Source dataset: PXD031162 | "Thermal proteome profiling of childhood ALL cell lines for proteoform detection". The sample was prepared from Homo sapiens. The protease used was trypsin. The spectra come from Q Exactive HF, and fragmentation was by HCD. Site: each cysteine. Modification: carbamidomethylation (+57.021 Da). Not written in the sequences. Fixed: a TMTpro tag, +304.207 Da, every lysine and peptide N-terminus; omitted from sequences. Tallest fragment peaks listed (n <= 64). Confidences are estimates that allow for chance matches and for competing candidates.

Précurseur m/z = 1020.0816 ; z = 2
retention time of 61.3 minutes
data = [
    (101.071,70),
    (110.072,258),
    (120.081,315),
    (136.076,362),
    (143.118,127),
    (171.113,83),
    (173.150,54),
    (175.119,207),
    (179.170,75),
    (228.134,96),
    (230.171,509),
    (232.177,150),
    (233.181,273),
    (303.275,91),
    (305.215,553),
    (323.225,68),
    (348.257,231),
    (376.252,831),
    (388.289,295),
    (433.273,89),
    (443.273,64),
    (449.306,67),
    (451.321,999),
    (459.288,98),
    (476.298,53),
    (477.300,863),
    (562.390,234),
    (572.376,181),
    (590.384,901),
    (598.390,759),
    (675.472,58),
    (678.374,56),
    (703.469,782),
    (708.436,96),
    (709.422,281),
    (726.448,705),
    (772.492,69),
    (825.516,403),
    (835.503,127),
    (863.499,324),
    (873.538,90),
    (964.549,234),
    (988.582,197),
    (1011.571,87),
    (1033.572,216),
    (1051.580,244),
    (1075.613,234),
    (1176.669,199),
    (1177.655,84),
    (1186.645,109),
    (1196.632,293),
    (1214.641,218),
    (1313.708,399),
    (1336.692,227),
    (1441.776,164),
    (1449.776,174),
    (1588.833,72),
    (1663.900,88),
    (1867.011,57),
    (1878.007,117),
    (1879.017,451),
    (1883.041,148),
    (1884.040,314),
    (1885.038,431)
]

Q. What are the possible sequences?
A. ATILCTSYVQFK (99%)

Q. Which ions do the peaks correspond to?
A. y1 = 451.321 | y2 = 598.390 | y3 = 726.448 | y4 = 825.516 | y5 = 988.582 | y6 = 1075.613 | y7 = 1176.669 | y8 = 1336.692 | y9 = 1449.776 | y11 = 1663.900 | b1 = 376.252 | b2 = 477.300 | b3 = 590.384 | b4 = 703.469 | b5 = 863.499 | b6 = 964.549 | b7 = 1051.580 | b8 = 1214.641 | b9 = 1313.708 | b10 = 1441.776 | b11 = 1588.833 | y3-H2O = 708.436 | y3-NH3 = 709.422 | b2-H2O = 459.288 | b3-H2O = 572.376 | b7-H2O = 1033.572 | b8-H2O = 1196.632 | a1 = 348.257 | a2 = 449.306 | a3 = 562.390 | a4 = 675.472 | a5 = 835.503 | a8 = 1186.645 | parent-NH3^2 = 1011.571 | int VQ = 228.134 | Imm-Q = 101.071 | Imm-F = 120.081 | Imm-Y = 136.076 | whole tag = 305.215